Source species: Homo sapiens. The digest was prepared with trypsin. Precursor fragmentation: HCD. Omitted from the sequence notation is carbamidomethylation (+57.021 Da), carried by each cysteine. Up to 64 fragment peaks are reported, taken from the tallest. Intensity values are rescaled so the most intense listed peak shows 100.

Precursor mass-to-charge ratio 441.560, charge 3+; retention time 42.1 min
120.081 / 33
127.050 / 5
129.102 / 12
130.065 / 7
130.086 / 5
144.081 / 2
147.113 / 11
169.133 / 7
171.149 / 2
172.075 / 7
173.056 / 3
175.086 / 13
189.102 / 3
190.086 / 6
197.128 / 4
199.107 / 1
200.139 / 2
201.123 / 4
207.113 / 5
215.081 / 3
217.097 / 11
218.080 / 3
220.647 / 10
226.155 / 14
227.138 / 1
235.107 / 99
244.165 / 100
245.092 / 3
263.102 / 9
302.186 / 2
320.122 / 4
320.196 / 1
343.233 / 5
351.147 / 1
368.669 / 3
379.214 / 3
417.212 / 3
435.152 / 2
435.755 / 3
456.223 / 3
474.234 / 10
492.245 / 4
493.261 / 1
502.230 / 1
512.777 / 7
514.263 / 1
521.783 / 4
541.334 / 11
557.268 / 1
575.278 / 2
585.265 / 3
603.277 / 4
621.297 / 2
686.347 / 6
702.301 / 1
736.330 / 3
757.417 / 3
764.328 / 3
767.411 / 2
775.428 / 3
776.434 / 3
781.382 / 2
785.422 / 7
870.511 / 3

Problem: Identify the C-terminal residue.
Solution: K, that is, lysine.

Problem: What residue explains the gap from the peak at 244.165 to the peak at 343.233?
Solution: Observed 99.068, residue mass 99.068, matched to valine (V).

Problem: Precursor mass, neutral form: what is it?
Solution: It is 1321.658 Da, since (m/z − 1.00728) × 3 gives that value.

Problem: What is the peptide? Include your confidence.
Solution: DFGDLSFTPVPK [0.99]

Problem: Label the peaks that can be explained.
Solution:
120.081  imm F
129.102  y1-18
130.086  y1-17
147.113  y1
169.133  internal PV-28
173.056  internal GD
197.128  internal PV
199.107  internal TP
201.123  internal LS
220.647  y4^2
226.155  y2-18
227.138  y2-17
235.107  a2
244.165  y2
245.092  b2-18
263.102  b2
320.122  b3
343.233  y3
379.214  y7-18^2
435.152  b4
435.755  y8-18^2
521.783  y10-18^2
541.334  y5
757.417  y7-18
764.328  b7-18
775.428  y7
870.511  y8-18

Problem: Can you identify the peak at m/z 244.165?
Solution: m/z 244.165 corresponds to y2, i.e. the last 2 residues (PK), charge 1+.

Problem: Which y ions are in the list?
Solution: y1, y2, y3, y4, y5 and y7.

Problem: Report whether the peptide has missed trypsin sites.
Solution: No, none.